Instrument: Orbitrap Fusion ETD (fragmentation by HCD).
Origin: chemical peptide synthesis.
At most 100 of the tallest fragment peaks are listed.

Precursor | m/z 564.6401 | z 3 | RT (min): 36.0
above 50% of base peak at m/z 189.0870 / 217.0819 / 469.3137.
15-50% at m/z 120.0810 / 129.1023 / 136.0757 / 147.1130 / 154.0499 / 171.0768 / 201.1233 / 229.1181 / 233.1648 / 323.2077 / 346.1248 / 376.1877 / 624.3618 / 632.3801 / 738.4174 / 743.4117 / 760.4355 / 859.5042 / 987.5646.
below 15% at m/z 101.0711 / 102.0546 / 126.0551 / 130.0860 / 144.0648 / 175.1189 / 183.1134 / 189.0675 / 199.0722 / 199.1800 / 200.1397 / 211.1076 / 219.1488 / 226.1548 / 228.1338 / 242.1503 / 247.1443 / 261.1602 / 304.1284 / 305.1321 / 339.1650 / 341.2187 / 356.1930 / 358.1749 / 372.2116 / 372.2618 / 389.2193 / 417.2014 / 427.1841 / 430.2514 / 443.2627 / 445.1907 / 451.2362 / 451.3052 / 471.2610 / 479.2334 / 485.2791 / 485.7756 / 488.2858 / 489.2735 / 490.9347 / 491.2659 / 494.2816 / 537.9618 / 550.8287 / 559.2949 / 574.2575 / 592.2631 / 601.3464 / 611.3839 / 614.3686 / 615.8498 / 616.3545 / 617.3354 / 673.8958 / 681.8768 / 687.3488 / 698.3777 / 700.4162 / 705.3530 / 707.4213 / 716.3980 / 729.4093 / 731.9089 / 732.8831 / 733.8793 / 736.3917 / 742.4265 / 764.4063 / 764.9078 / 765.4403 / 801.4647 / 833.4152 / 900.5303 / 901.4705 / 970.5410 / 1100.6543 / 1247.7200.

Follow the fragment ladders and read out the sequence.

Precursor neutral mass is 1690.898 Da (m/z 564.6401, charge state 3+).

y series, read from the C-terminus, beginning at water plus a proton (19.018):
y1 147.1130: +128.0952 = K
y3 372.2618: +225.1488 = tentatively K + P, order unknown
y4 469.3137: +97.0519 = P
y5 632.3801: +163.0664 = Y
y6 760.4355: +128.0554 = Q
y7 859.5042: +99.0687 = V
y8 987.5646: +128.0604 = Q
y9 1100.6543: +113.0897 = L/I
y10 1247.7200: +147.0657 = F
Delta mass, final y ion to intact peptide (MH+): 444.19 = unidentified residues

b series, N-terminal residue first, counted from a proton (1.007):
b2 217.0819: +216.0746 = tentatively D + T, or E + S, order unknown
b3 346.1248: +129.0429 = E
b4 445.1907: +99.0659 = V
b5 592.2631: +147.0724 = F
b6 705.3530: +113.0899 = L/I
b7 833.4152: +128.0622 = Q

The steps fix (216.0746 Da)EVFLQVQYP(225.1488 Da)K, where a mass stands for residues that they leave open. Leu and Ile weigh the same, so both are written L.

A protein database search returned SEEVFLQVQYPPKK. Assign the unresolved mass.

Gap 216.0746 -> SE (216.075)
Gap 225.1488 -> PK (225.148)
Calculated mass 1690.893 Da; observed 1690.898 Da.

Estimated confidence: 99%
Peaks accounted for: 101.0711 Imm-Q | 102.0546 Imm-E | 120.0810 Imm-F | 129.1023 y1-18 | 130.0860 y1-17 | 136.0757 Imm-Y | 147.1130 y1 | 189.0870 a2 | 199.0722 b2-18 | 200.1397 internal QV-28 | 201.1233 internal EV-28 | 211.1076 internal EV-18 | 217.0819 b2 | 219.1488 internal VF-28 | 226.1548 internal PK | 228.1338 internal QV | 229.1181 internal EV | 233.1648 internal FL-28 | 242.1503 internal LQ | 247.1443 internal VF | 261.1602 internal FL | 323.2077 internal PPK | 341.2187 internal LQV | 346.1248 b3 | 356.1930 internal QVQ | 358.1749 internal YPP | 372.2116 y6-17^2 | 372.2618 y3 | 376.1877 internal EVF | 389.2193 internal FLQ | 417.2014 a4 | 427.1841 b4-18 | 430.2514 y7^2 | 445.1907 b4 | 451.3052 y4-18 | 469.3137 y4 | 485.7756 y8-17^2 | 488.2858 internal VFLQ | 489.2735 internal EVFL | 494.2816 y8^2 | 550.8287 y9^2 | 574.2575 b5-18 | 592.2631 b5 | 615.8498 y10-17^2 | 616.3545 y10-17^2 iso1 | 624.3618 y10^2 | 632.3801 y5 | 673.8958 y11^2 | 705.3530 b6 | 729.4093 y12-18^2 | 738.4174 y12^2 | 743.4117 y6-17 | 760.4355 y6 | 764.4063 b13-18^2 | 764.9078 b13-18^2 iso1 | 833.4152 b7 | 859.5042 y7 | 970.5410 y8-17 | 987.5646 y8 | 1100.6543 y9 | 1247.7200 y10